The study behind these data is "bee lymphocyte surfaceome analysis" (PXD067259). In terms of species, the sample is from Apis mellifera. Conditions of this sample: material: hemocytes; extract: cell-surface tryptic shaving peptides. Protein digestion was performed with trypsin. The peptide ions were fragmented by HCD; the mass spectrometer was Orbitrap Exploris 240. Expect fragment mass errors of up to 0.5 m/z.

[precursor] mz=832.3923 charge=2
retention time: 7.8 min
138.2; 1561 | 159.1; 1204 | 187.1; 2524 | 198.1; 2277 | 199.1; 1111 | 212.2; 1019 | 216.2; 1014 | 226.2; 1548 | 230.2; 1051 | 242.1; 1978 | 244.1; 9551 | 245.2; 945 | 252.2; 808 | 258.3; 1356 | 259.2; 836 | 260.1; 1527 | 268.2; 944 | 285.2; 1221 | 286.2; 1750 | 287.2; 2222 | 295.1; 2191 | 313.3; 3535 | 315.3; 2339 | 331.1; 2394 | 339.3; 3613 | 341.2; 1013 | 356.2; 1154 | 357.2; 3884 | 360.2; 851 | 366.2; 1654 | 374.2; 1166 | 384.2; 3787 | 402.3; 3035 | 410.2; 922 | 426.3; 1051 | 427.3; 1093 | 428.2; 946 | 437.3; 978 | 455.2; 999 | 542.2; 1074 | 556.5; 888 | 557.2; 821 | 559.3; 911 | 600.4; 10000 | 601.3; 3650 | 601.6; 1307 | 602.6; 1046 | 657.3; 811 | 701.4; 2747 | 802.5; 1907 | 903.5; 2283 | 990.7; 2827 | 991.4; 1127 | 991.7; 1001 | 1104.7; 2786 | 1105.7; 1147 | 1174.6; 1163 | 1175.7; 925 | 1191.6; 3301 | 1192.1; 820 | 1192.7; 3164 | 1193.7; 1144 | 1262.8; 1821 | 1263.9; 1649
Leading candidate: ADGSAASNSTTTPSTAPK
Assignment confidence: 99%
Lower-ranked matches: none close
Mods: none
Monoisotopic mass: 1662.7697 Da
Explained intensity: 55%
Bond coverage: 10 of 17
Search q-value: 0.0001
Protein's organism: Apis mellifera
Stretches of unproven order: A1-D2, G3-S4, N8-S9, P13-T15, A16-K18
Explained peaks:
138.2; 1561 unknown | 159.1; 1204 a2 | 187.1; 2524 b2 | 198.1; 2277 unknown | 199.1; 1111 unknown | 212.2; 1019 unknown | 216.2; 1014 a3 | 226.2; 1548 y2-18 or b3-18 | 230.2; 1051 unknown | 242.1; 1978 unknown | 244.1; 9551 b3 or y2 | 245.2; 945 unknown | 252.2; 808 unknown | 258.3; 1356 unknown | 259.2; 836 unknown | 260.1; 1527 unknown | 268.2; 944 unknown | 285.2; 1221 unknown | 286.2; 1750 unknown | 287.2; 2222 unknown | 295.1; 2191 unknown | 313.3; 3535 b4-18 | 315.3; 2339 y3 | 331.1; 2394 b4 | 339.3; 3613 unknown | 341.2; 1013 unknown | 356.2; 1154 unknown | 357.2; 3884 unknown | 360.2; 851 unknown | 366.2; 1654 unknown | 374.2; 1166 a5 | 384.2; 3787 b5-18 | 402.3; 3035 b5 | 410.2; 922 unknown | 426.3; 1051 unknown | 427.3; 1093 unknown | 428.2; 946 unknown | 437.3; 978 unknown | 455.2; 999 b6-18 | 542.2; 1074 b7-18 | 556.5; 888 unknown | 557.2; 821 unknown | 559.3; 911 unknown | 600.4; 10000 y6 | 601.3; 3650 y6 13C | 601.6; 1307 unknown | 602.6; 1046 unknown | 657.3; 811 b8-17 | 701.4; 2747 y7 | 802.5; 1907 y8 | 903.5; 2283 y9 | 990.7; 2827 unknown | 991.4; 1127 unknown | 991.7; 1001 unknown | 1104.7; 2786 y11 | 1105.7; 1147 y11 13C | 1174.6; 1163 y12-17 | 1175.7; 925 y12-17 13C | 1191.6; 3301 y12 | 1192.1; 820 unknown | 1192.7; 3164 unknown | 1193.7; 1144 unknown | 1262.8; 1821 y13 | 1263.9; 1649 y13 13C